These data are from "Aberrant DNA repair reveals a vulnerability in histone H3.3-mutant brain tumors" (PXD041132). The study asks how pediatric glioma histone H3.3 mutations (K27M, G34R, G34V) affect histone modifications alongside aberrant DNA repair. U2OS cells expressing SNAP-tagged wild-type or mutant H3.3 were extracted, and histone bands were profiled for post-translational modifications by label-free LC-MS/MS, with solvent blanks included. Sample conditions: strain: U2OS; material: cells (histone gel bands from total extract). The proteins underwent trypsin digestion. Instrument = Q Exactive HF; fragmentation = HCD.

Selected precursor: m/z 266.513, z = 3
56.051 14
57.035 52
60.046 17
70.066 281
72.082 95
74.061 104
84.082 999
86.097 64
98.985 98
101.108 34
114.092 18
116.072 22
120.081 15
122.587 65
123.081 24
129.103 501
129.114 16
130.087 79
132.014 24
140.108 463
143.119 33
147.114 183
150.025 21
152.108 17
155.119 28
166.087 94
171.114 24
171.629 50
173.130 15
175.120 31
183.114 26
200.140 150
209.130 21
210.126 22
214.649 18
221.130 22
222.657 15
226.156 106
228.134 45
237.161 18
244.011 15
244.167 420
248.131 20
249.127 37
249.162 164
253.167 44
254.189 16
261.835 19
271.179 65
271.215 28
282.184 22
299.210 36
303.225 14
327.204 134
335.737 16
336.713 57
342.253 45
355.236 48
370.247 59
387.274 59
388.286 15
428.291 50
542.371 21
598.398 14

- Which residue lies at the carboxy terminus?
  K, lysine.

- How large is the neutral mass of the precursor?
  796.517 Da, found by subtracting 1.00728 from the m/z and multiplying the difference by 3.

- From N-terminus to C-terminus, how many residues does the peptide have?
  7 residues long.

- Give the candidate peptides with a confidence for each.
  AKAVK(prop)PK (90%)

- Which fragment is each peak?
  Imm-K-NH3 = 84.082, y(1)-H2O = 129.103, y(2) = 244.167, Imm-P = 70.066, y(1) = 147.114, b(2) = 200.140, y(2)-H2O = 226.156, y(1)++ = 74.061, Imm-V = 72.082, y(1)-NH3 = 130.087, b(3) = 271.179, y(2)++ = 122.587, b(4) = 370.247, y(3) = 428.291, y(6)-NH3++ = 355.236, a(4) = 342.253, b(3)-H2O = 253.167, internal KAV = 299.210, Imm-K = 101.108, b(2)-NH3 = 183.114, y(3)++ = 214.649, y(5) = 598.398